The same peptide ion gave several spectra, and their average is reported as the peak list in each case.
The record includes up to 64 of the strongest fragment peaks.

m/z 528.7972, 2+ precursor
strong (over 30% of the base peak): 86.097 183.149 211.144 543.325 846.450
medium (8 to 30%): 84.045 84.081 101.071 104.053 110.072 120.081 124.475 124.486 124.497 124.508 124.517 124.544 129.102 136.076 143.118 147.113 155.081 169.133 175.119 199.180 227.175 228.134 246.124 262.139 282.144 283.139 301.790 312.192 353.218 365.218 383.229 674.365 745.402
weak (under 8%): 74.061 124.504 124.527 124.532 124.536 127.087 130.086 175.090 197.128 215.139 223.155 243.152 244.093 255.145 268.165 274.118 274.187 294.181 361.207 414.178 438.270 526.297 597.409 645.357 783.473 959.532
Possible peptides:
1) PLTAMPGLTR - confident, 99%
Mods: none
Intensity explained: 51%
Bond coverage: 6 of 9
Order not shown by the fragments: P6-T9
Annotation: 183.149 a2; 86.097 imm(L/I); 543.325 y5; 846.450 y8; 211.144 b2; 175.119 y1; 745.402 y7; 104.053 imm(M); 674.365 y6; 312.192 b3; 383.229 b4; 155.081 internal PG; 365.218 b4-H2O; 268.165 internal PGL; 197.128 internal LT-H2O; 294.181 b3-H2O; 959.532 y9; 127.087 internal PG-CO; 526.297 y5-NH3; 215.139 internal LT; 74.061 imm(T)

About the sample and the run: The specimen is from Escherichia coli. The fragmentation method was HCD.